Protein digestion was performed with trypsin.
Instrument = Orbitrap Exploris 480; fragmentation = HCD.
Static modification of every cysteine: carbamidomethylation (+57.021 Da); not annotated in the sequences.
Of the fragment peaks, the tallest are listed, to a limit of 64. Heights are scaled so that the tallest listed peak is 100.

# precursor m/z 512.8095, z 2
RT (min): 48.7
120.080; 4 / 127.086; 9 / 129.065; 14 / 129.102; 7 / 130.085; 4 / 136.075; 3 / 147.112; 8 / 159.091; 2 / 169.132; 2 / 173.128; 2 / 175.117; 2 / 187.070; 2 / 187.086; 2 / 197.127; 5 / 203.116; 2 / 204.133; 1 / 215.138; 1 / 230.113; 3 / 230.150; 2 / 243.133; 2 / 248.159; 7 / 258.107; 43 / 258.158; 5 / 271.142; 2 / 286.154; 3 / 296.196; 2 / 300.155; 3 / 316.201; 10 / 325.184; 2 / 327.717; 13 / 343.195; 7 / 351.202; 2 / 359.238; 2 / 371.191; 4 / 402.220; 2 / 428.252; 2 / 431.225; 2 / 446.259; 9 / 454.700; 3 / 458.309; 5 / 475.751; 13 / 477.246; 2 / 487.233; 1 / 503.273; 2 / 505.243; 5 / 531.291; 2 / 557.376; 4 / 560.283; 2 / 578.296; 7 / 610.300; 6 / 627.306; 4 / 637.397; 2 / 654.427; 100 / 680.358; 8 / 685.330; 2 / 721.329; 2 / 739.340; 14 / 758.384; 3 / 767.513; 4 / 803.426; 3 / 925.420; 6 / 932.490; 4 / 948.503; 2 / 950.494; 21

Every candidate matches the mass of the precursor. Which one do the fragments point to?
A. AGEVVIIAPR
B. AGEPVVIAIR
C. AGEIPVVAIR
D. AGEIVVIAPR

C

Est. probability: 0.99
Assignments:
654.427: y6
258.107: b3
129.065: b2
327.717: y6++
343.195: a4
197.127: int(PV)
458.309: y4
557.376: y5
767.513: y7
371.191: b4
300.155: int(GEI)
230.113: a3
175.117: y1
169.132: int(PV-CO)
359.238: y3
243.133: int(EI)
187.070: int(GE)
637.397: y6-NH3
296.196: int(PVV)
215.138: int(EI-CO)